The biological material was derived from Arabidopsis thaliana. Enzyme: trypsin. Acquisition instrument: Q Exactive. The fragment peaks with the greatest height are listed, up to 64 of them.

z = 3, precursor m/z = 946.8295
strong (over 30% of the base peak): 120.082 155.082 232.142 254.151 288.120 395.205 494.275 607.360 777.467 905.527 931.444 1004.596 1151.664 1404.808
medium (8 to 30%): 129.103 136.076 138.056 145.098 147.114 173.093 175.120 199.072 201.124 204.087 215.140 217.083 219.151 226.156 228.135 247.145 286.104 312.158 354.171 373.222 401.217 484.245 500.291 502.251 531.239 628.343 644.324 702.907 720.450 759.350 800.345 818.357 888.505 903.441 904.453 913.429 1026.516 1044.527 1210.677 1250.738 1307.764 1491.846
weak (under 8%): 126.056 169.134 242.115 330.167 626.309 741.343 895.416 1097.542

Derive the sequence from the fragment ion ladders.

Given a precursor m/z of 946.8295 and a charge of 3+, the neutral mass equals 2837.467 Da.

y ladder from the C-terminus, baseline water + proton = 19.018:
y1 175.120: +156.102 = R
y2 232.142: +57.022 = G
y3 395.205: +163.063 = Y
y4 494.275: +99.070 = V
y5 607.360: +113.085 = L/I
y6 720.450: +113.090 = L/I
y7 777.467: +57.017 = G
y8 905.527: +128.060 = Q
y9 1004.596: +99.069 = V
y10 1151.664: +147.068 = F
y11 1250.738: +99.074 = V
y12 1307.764: +57.026 = G
y13 1404.808: +97.044 = P
y14 1491.846: +87.038 = S
Delta mass, final y ion to intact peptide (MH+): 1346.63 = an unread stretch

The b series is read from the N-terminus and starts from a proton (1.007):
b2 173.093: +172.086 = maybe A + T; order not shown
b3 288.120: +115.027 = D
b5 502.251: +214.131 = maybe L/I + T; order not shown
b 818.357: +316.106 = an unread stretch
b 931.444: +113.087 = L/I
b 1044.527: +113.083 = L/I

Joining the ladders at b 1044.527 and y 1491.846: 303.11 = an unread stretch

From these steps alone: [172.086]D[214.131][316.106]LL[303.11]SPGVFVQGLLVYGR. Mass does not tell L from I, so L stands for either.

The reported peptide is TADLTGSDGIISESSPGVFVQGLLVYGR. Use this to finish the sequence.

TA weighs 172.085, for the gap of 172.086.
LT weighs 214.132, for the gap of 214.131.
GSDG weighs 316.102, for the gap of 316.106.
SES weighs 303.107, for the gap of 303.11.
Its calculated mass is 2837.445 Da, and the precursor gives 2837.467.

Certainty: very strong, 99%
Peak assignments: 120.082 -> imm F; 136.076 -> imm Y; 145.098 -> a2; 155.082 -> b2-H2O; 173.093 -> b2; 175.120 -> y1; 199.072 -> int. SE-H2O; 201.124 -> int. IS; 215.140 -> int. LT; 217.083 -> int. SE; 219.151 -> int. VF-CO; 228.135 -> int. VQ; 232.142 -> y2; 242.115 -> int. SPG; 247.145 -> int. VF; 254.151 -> int. PGV; 288.120 -> b3; 312.158 -> int. DLT-H2O; 330.167 -> int. DLT; 395.205 -> y3; 484.245 -> b5-H2O; 494.275 -> y4; 500.291 -> int. PGVFV; 502.251 -> b5; 607.360 -> y5; 702.907 -> y13++; 720.450 -> y6; 777.467 -> y7; 800.345 -> b9-H2O; 818.357 -> b9; 888.505 -> y8-NH3; 903.441 -> a10; 905.527 -> y8; 913.429 -> b10-H2O; 931.444 -> b10; 1004.596 -> y9; 1026.516 -> b11-H2O; 1044.527 -> b11; 1151.664 -> y10; 1250.738 -> y11; 1307.764 -> y12; 1404.808 -> y13; 1491.846 -> y14